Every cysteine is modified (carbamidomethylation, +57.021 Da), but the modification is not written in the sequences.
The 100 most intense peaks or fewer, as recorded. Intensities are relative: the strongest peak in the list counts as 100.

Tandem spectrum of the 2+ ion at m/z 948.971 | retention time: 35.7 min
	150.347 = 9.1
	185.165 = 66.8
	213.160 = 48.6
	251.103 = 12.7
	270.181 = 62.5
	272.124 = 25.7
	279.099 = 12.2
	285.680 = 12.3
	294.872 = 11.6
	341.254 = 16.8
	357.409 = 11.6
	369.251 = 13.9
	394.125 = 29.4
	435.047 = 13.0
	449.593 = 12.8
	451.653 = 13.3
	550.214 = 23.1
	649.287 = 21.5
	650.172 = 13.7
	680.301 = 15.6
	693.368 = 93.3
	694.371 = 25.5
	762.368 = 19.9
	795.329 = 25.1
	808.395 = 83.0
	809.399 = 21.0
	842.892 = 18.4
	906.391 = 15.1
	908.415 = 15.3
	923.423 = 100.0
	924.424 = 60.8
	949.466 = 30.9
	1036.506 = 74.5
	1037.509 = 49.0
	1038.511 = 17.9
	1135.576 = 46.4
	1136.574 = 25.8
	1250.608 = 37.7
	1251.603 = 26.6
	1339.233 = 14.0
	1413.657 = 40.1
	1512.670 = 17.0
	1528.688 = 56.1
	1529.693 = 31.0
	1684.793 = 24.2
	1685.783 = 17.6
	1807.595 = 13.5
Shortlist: {"LVGVDYDVIN(+0.98)DFRENK": 0.99}
Formula: C84H129N21O29; Explained intensity: 81%; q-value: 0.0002; Source protein: Uncharacterized protein (Fjoh_0601, A5FMD1); Residues: 1356-1371; Observed mass: 1895.927 Da; Order taken from the database: L1-V2, F12-K16
Labelled peaks: 185.165 (a2) | 213.160 (b2) | 251.103 (DY-CO internal) | 270.181 (b3) | 272.124 (GVD internal) | 279.099 (DY internal) | 341.254 (a4) | 369.251 (b4) | 394.125 (DYD internal) | 693.368 (y5) | 694.371 (y5 M+1) | 762.368 (b7) | 808.395 (y6) | 809.399 (y6 M+1) | 842.892 (y14²⁺) | 906.391 (y7-NH3) | 923.423 (y7) | 924.424 (y7 M+1) | 1036.506 (y8) | 1037.509 (y8 M+1) | 1038.511 (y8 M+2) | 1135.576 (y9) | 1136.574 (y9 M+1) | 1250.608 (y10) | 1251.603 (y10 M+1) | 1413.657 (y11) | 1528.688 (y12) | 1529.693 (y12 M+1) | 1684.793 (y14) | 1685.783 (y14 M+1)

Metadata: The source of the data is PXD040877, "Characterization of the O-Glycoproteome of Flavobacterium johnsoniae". In terms of species, the sample is from Flavobacterium johnsoniae UW101. Experimental condition: strain: UW101; extract: SDS-PAGE gel bands, trypsin digest. The peptides come from proteins digested with trypsin. The data come from Orbitrap Fusion Lumos.